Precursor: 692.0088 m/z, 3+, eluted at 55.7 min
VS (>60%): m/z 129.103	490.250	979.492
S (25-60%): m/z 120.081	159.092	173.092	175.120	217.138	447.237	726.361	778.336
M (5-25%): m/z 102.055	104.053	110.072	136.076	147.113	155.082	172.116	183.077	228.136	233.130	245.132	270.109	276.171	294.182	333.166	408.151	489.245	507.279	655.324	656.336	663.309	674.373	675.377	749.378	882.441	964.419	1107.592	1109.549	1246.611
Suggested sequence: EASSSVQMFKPPEFSQFK
Confidence: 90%
Mods: none
Elemental formula: C94H140N22O29S
Theoretical neutral mass: 2072.9877 Da
Precursor mass error: +8.1 ppm
Bonds covered: 6 of 17
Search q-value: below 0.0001
Protein: Mitochondrial import inner membrane translocase subunit TIM18 (TIM18, Q08749)
Residues: 57-74
Precursor neutral mass: 2073.005 Da
Explained peaks:
102.06 → a1
104.05 → imm M
120.08 → imm F
129.10 → y1-H2O
147.11 → y1
173.09 → a2
183.08 → b2-H2O
270.11 → b3-H2O
276.17 → y2-H2O
294.18 → y2
490.25 → y8²⁺
656.34 → y5
882.44 → y7
979.49 → y8
1107.59 → y9
Another precursor seems to contribute: HFQELAPTWWDTDGSQR (3+, m/z 691.99): y1 175.12, b5 655.32, y6 663.31, b6 726.36, y7 778.34, y8 964.42

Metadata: Species sampled: Saccharomyces cerevisiae. Recorded for this sample: material: mitochondria; genotype: wild type; method: Orbitrap Exploris 480, DDA positive mode. The protein sample was treated with trypsin for digestion. Fragment ions were generated by HCD.